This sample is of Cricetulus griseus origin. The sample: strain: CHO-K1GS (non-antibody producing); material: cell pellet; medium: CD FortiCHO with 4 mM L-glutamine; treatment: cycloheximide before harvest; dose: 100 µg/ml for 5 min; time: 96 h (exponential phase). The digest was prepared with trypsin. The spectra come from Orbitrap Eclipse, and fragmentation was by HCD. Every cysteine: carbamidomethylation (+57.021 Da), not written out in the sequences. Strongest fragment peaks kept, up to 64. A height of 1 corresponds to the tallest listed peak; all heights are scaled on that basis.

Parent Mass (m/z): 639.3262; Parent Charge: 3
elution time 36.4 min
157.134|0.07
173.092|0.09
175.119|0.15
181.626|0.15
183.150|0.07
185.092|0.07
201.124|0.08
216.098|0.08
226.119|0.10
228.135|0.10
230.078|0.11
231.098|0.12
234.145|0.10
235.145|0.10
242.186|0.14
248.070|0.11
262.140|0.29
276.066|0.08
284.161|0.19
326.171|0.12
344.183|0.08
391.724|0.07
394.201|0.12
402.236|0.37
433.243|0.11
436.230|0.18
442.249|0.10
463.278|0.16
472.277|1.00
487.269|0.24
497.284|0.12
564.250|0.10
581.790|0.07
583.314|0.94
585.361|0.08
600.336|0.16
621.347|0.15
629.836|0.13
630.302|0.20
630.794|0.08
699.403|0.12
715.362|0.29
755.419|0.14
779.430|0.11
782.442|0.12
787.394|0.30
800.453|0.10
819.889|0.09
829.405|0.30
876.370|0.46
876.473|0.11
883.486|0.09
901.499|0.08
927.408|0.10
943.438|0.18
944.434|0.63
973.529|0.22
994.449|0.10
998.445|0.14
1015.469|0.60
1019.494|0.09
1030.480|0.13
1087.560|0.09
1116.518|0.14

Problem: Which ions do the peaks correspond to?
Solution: 173.092 is internal TA | 216.098 is internal NT | 226.119 is internal QP | 228.135 is internal LN | 230.078 is internal DN | 231.098 is internal TE | 242.186 is b2 | 262.140 is y2 | 326.171 is internal PLD | 344.183 is internal TEL | 391.724 is b7-H2O^2 | 442.249 is b8-H2O^2 | 472.277 is b4 | 583.314 is y5-NH3 | 585.361 is b5 | 600.336 is y5 | 699.403 is b6 | 715.362 is y6 | 782.442 is b7-H2O | 800.453 is b7 | 829.405 is y7 | 883.486 is b8-H2O | 901.499 is b8 | 927.408 is y8-NH3 | 944.434 is y8 | 998.445 is y9-NH3 | 1015.469 is y9 | 1087.560 is b10 | 1116.518 is y10

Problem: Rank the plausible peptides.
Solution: IKTELNTTADNDQPLDK
Confidence in the match: high

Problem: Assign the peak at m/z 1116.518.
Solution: You are looking at y10 at m/z 1116.518, which corresponds to the last 10 residues (TADNDQPLDK), charge 1+.

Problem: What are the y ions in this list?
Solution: y2, y5, y6, y7, y8, y9 and y10.

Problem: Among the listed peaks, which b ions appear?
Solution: b2, b4, b5, b6, b7, b8 and b10.

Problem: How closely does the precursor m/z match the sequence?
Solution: The mass error is +1.7 ppm, as the calculated m/z is 639.3251.